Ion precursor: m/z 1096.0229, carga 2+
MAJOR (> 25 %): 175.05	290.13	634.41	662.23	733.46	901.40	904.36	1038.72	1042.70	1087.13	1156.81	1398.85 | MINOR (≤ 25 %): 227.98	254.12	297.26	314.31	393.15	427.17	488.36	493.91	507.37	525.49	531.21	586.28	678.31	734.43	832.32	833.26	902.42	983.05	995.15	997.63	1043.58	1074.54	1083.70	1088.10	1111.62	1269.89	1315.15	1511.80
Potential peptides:
1. DC[Carbamidomethyl]DGTMLEINPLVVTKDDR (99%)
PTMs: carbamidomethylation on C2
Molecular formula: C90H151N25O34S2
Calculated mass: 2190.0297 Da
Precursor mass error: +0.7 ppm
Share of listed intensity explained: 64%
Backbone bonds with an ion: 12 of 18
Protein match: Succinate--CoA ligase [ADP-forming] subunit beta (mtkA, A0A1S1P402)
Taxon: Methylorubrum extorquens
Measured neutral mass: 2190.031 Da
Fragment assignments:
| m/z | ion |
|---|---|
| 175.05 | y1 |
| 290.13 | y2 |
| 531.21 | b5-18 |
| 634.41 | y5 |
| 662.23 | b6-18 |
| 733.46 | y6 |
| 734.43 | y6 isotope |
| 832.32 | y7 |
| 901.40 | y16^2 |
| 904.36 | b8-18 |
| 1038.72 | y18^2 |
| 1042.70 | y9 |
| 1043.58 | y9 isotope |
| 1087.13 | prec-18^2 |
| 1156.81 | y10 |
| 1269.89 | y11 |
| 1398.85 | y12 |
| 1511.80 | y13 |

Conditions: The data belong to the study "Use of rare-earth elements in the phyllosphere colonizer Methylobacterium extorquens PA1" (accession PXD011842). The sample under study is from Methylorubrum extorquens PA1. Sample details: strain: PA1; material: bacterial cells. Protease used: trypsin. Mass spectrometer: Orbitrap Fusion. Fragmentation method: HCD. Fragments were measured at unit resolution, so match them within 0.5 m/z.